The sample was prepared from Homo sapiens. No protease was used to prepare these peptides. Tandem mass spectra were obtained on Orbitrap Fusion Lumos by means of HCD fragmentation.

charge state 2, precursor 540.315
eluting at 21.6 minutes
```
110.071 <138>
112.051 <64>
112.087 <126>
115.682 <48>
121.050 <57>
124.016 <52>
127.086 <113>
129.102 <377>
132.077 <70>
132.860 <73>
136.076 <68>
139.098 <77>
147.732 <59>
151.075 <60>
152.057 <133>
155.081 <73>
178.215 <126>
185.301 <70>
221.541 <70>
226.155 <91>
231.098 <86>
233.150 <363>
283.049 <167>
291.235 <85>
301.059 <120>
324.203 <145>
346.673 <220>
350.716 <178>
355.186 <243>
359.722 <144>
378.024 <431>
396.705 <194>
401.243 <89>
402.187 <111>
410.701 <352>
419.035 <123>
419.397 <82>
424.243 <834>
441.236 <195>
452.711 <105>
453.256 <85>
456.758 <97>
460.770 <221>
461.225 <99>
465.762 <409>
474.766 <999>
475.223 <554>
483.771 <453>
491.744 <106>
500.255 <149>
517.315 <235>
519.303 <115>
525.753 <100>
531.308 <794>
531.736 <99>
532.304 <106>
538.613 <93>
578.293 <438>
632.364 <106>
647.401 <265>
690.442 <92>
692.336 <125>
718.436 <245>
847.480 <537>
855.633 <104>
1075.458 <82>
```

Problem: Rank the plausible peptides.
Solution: RKYAKAETL
Posterior probability: 98%

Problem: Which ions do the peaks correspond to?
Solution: Imm-R-NH3 = 112.087; Imm-Y = 136.076; internal-ET = 231.098; y2 = 233.150; b5 2+ = 324.203; b6-H2O 2+ = 350.716; b6 2+ = 359.722; b7 2+ = 424.243; y8-H2O 2+ = 453.256; b8-H2O 2+ = 465.762; b8 2+ = 474.766; b4 = 519.303; prec-H2O 2+ = 531.308; y6 = 632.364; b5 = 647.401; a6 = 690.442; b6 = 718.436; b7 = 847.480

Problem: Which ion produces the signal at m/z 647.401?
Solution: The peak at m/z 647.401 is b5: the first 5 residues (RKYAK), charge 1+.

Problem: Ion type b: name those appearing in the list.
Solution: b4, b5, b6, b7 and b8.